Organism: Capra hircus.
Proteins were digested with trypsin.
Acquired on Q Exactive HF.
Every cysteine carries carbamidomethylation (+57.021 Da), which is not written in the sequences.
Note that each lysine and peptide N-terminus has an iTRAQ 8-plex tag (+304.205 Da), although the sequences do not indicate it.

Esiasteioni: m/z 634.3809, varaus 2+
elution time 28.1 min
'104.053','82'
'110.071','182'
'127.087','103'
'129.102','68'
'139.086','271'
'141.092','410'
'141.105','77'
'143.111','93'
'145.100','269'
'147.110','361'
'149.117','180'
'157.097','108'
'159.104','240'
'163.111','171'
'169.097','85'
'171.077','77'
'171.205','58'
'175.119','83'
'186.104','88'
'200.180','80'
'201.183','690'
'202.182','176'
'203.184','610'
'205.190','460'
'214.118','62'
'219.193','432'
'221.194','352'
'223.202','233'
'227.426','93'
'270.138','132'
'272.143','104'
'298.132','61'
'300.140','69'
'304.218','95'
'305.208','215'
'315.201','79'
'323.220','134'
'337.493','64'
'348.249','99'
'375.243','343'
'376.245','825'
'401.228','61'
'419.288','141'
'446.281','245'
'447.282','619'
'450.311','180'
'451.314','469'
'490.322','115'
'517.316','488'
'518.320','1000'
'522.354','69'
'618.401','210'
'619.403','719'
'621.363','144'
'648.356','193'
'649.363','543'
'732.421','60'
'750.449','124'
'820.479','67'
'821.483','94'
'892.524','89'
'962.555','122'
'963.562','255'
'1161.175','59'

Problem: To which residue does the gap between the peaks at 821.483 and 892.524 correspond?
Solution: Here the gap is 71.041, a match for alanine (A) with its residue mass of 71.037.

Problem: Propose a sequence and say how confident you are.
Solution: AAAMPAK - high, 99%

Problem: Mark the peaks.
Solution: 518.320 = b3 | 376.245 = b1 | 619.403 = y3 | 447.282 = b2 | 649.363 = b4 | 451.314 = y1 | 621.363 = a4 | 419.288 = a2 | 750.449 = y4 | 490.322 = a3 | 348.249 = a1 | 821.483 = y5 | 892.524 = y6 | 104.053 = immonium M | 522.354 = y2

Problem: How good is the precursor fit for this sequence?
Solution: Calculated m/z: 634.3863; error: -8.4 ppm.

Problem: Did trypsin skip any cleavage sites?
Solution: Zero missed sites.

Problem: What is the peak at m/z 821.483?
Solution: That's y5 at m/z 821.483, in other words the last 5 residues (AMPAK), charge 1+.